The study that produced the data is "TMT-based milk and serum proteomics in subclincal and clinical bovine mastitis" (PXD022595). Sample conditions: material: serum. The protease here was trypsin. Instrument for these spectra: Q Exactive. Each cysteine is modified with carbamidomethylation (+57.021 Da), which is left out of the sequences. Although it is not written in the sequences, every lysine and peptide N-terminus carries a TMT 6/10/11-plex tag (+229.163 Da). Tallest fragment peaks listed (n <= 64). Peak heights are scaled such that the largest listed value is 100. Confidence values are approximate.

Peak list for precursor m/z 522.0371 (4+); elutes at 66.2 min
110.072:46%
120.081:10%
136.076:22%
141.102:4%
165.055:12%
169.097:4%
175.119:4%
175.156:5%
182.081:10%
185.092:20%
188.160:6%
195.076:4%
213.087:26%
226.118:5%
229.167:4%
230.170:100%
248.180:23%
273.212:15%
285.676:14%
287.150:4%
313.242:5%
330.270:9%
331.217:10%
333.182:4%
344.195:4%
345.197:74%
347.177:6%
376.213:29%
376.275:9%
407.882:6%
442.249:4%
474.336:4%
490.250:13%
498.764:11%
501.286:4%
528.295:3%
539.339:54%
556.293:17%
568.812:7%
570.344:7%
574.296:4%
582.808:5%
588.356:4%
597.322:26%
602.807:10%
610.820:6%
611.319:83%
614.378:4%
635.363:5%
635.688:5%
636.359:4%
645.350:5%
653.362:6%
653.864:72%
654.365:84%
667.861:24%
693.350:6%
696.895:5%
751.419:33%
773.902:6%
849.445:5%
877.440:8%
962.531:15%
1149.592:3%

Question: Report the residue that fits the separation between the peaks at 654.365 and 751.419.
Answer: Taking the difference yields 97.054, in agreement with proline (P), residue mass 97.053.

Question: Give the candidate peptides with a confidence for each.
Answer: DPNHFRPAGLPDKY
Estimated confidence: almost certain
Other contenders: none close

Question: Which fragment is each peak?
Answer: 182.08 (y1); 539.34 (y2); 654.37 (y3); 751.42 (y4); 376.21 (y4²⁺); 696.90 (y10²⁺); 345.20 (b1); 442.25 (b2); 556.29 (b3); 693.35 (b4); 347.18 (b4²⁺); 498.76 (b6²⁺); 582.81 (b8²⁺); 611.32 (b9²⁺); 407.88 (b9³⁺); 667.86 (b10²⁺); 773.90 (b12²⁺); 636.36 (y3-H2O); 490.25 (b6-NH3²⁺); 574.30 (b8-NH3²⁺); 602.81 (b9-NH3²⁺); 528.30 (a3); 141.10 (int(PA-CO)); 169.10 (int(PA)); 185.09 (int(PD-CO)); 213.09 (int(PD)); 226.12 (int(PAG)); 570.34 (int(PDK)); 110.07 (H immonium); 120.08 (F immonium); 136.08 (Y immonium); 230.17 (whole tag)

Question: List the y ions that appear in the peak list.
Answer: y1, y2, y3, y4 and y10.